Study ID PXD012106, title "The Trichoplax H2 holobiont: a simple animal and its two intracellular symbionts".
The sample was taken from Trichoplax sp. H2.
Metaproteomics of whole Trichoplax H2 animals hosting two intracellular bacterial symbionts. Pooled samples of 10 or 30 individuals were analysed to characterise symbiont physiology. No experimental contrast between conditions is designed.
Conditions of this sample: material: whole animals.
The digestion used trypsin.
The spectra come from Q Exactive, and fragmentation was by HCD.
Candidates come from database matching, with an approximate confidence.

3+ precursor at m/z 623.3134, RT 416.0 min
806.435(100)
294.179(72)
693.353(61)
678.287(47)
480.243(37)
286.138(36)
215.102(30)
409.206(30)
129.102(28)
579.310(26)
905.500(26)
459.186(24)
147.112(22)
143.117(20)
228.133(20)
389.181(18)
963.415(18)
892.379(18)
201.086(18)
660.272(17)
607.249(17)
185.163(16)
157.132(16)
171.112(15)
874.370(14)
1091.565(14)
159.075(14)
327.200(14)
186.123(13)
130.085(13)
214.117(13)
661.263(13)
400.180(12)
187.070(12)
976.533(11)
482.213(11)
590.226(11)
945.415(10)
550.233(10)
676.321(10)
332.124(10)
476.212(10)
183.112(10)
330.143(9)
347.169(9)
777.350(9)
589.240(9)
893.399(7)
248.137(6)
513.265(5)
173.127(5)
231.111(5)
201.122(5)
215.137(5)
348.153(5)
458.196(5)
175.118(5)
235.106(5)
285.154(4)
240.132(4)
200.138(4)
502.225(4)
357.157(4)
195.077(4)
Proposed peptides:
#1 QFAEMAVDAVLNVADFK (confidence 99%)
Modified residues: none; Molecular formula: C84H130N20O26S; Calculated monoisotopic mass: 1866.9186 Da; Intensity explained: 87%; Bond coverage: 14 of 16; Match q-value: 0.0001; Measured neutral mass: 1866.918 Da
Peaks accounted for:
129.102	y1-H2O
130.085	y1-NH3
143.117	internal AV-CO
147.112	y1
159.075	internal DA-CO
171.112	internal AV
186.123	internal NV-CO
187.070	internal DA
200.138	internal LN-CO
201.086	internal AE
214.117	internal NV
215.102	internal VD
228.133	internal LN
248.137	a2
285.154	internal NVA
286.138	internal AVD
294.179	y2
327.200	internal VLN
330.143	b3-NH3
332.124	internal AEM
347.169	b3
348.153	internal FAE
400.180	internal NVAD
409.206	y3
458.196	b4-H2O
459.186	b4-NH3
476.212	b4
480.243	y4
579.310	y5
589.240	b5-H2O
590.226	b5-NH3
607.249	b5
660.272	b6-H2O
661.263	b6-NH3
676.321	y6-NH3
678.287	b6
693.353	y6
777.350	b7
806.435	y7
874.370	b8-H2O
892.379	b8
905.500	y8
945.415	b9-H2O
963.415	b9
976.533	y9
1091.565	y10